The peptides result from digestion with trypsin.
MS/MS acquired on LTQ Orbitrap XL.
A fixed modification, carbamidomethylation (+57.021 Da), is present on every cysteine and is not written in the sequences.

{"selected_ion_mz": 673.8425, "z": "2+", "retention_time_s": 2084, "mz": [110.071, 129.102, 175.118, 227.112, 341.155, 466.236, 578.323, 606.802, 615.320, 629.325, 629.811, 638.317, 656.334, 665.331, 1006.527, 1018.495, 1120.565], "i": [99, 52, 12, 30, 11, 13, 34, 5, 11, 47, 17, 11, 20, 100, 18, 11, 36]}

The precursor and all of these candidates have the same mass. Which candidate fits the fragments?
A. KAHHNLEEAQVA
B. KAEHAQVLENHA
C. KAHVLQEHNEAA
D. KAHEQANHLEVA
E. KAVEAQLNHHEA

B fits best. Matched b and y fragment ions: 1 for A, 7 for B, 1 for C, 3 for D and 1 for E.

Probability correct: 0.99
Assignments: y2 (227.112); y3 (341.155); y9 (1018.495); b4 (466.236); b6 (665.331); b9 (1006.527); b10 (1120.565); Imm-H (110.071)